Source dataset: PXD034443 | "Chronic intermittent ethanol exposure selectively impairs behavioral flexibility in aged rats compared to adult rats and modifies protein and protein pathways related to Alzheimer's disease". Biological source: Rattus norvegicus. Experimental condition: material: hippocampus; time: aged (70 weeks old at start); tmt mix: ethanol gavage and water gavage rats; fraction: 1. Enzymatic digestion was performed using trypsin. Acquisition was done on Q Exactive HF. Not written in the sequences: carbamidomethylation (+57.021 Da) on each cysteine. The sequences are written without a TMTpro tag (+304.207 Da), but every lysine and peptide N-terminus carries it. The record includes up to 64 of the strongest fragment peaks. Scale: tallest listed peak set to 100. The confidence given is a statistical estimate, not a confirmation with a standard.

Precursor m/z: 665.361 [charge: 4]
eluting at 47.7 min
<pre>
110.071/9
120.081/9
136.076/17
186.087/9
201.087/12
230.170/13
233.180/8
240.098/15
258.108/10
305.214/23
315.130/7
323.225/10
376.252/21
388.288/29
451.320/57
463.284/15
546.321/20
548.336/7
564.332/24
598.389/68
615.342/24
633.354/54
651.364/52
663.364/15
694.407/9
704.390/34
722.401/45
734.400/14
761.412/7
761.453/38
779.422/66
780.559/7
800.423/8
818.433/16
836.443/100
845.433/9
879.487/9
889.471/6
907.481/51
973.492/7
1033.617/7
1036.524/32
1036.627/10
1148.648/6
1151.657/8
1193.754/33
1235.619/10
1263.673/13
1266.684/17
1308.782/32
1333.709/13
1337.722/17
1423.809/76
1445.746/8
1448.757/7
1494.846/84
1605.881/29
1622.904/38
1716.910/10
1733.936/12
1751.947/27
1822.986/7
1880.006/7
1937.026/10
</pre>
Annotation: 451.320 = y1 +K | 598.389 = y2 +F | 761.453 = y3 +Y | 1193.754 = y4 +K | 1308.782 = y5 +D | 1423.809 = y6 +D | 1494.846 = y7 +A | 1622.904 = y8 +Q | 1751.947 = y9 +E | 1822.986 = y10 +A | 1880.006 = y11 +G | 1937.026 = y12 +G | 376.252 = b1 +A | 463.284 = b2 +S | 564.332 = b3 +T | 651.364 = b4 +S | 722.401 = b5 +A | 779.422 = b6 +G | 836.443 = b7 +G | 907.481 = b8 +A | 1036.524 = b9 +E | 1235.619 = b11 +QA | 1605.881 = y8-17 | 1733.936 = y9-18 | 546.321 = b3-18 | 633.354 = b4-18 | 704.390 = b5-18 | 761.412 = b6-18 | 818.433 = b7-18 | 889.471 = b8-18 | 694.407 = a5 | 879.487 = a8 | 186.087 = internal AGG | 201.087 = internal AE | 240.098 = internal EQ-18 | 258.108 = internal EQ | 315.130 = internal QAD | 548.336 = internal DK | 663.364 = internal DDK | 734.400 = internal ADDK | 120.081 = imm. F | 136.076 = imm. Y | 305.214 = cleaved tag
Sequences that fit:
- ASTSAGGAEQADDKYFK: very high
PTMs: only the fixed ones
Explained intensity: 84%
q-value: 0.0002
From protein: Paternally-expressed gene 3 protein (Peg3, A0A8I5Y6D0)
Neutral mass: 2657.415 Da
Order taken from the database: none